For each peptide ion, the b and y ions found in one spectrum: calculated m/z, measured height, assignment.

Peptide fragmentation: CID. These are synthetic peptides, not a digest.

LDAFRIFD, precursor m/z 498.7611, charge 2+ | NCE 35
    883.431 : 16 y7
    863.477 : 24 b7
    768.404 : 100 y6
    716.409 : 43 b6
    697.367 : 34 y5
    603.325 : 16 b5
    550.298 : 23 y4
    447.224 : 9 b4
    442.219 : 7 y7++
    432.242 : 53 b7++
    394.197 : 4 y3
    384.706 : 12 y6++
    358.708 : 2 b6++
    300.155 : 11 b3
    281.113 : 26 y2
    229.118 : 40 b2

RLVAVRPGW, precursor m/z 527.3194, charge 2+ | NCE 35
    897.531 : 64 y8
    849.542 : 2 b8
    784.446 : 61 y7
    695.468 : 17 b6
    685.378 : 30 y6
    614.341 : 11 y5
    539.366 : 46 b5
    515.273 : 6 y4
    449.269 : 2 y8++
    440.298 : 33 b4
    396.764 : 5 b7++
    369.261 : 10 b3
    359.171 : 75 y3
    348.237 : 100 b6++
    270.192 : 5 b2
    262.119 : 21 y2
    205.097 : 15 y1

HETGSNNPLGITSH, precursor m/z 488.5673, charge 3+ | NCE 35
    740.296 : 28 b7
    724.399 : 29 y7
    627.346 : 13 y6
    626.253 : 10 b6
    611.297 : 5 b12++
    599.297 : 1 y12++
    560.773 : 9 b11++
    514.262 : 100 y5
    512.210 : 4 b5
    504.231 : 9 b10++
    475.720 : 36 b9++
    457.241 : 14 y4
    425.178 : 3 b4
    419.725 : 58 y8++
    370.652 : 23 b7++
    362.703 : 50 y7++
    344.156 : 11 y3
    313.630 : 2 b6++
    267.109 : 1 b2
    243.109 : 3 y2
    229.124 : 1 y4++
    156.077 : 2 y1